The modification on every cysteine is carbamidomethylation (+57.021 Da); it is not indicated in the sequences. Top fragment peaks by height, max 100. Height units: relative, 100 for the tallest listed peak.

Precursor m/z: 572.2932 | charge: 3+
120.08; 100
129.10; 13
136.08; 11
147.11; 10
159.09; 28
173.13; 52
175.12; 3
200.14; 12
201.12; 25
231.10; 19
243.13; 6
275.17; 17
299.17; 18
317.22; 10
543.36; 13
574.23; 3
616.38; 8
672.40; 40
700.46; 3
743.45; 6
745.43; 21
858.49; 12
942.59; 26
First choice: NLCDAPWIEWIAVK
Certainty: good, 90%
Alternatives: none
Molecular formula: C80H119N19O21S
Intensity explained: 25%
Observed mass: 1713.858 Da
Residues whose order the peaks leave open: N1-A5, P6-W7, W10-I11, A12-V13
Peaks accounted for: y1-H2O (129.10), y1 (147.11), immonium W (159.09), a2 (200.14), y3 (317.22), b5 (574.23), y5 (616.38), y6 (745.43), y7 (858.49)

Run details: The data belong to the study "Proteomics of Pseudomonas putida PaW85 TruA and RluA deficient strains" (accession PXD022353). The analysed material came from Pseudomonas putida KT2440. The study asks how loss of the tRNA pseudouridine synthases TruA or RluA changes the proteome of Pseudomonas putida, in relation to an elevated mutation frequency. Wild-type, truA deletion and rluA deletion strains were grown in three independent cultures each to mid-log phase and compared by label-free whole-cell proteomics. Conditions of this sample: strain: PaW85 (KT2440 isogenic); material: whole cells; genotype: truA deletion; medium: M9 glucose + casamino acids; time: mid-log phase. Digested with trypsin. For these measurements the instrument was LTQ Orbitrap XL.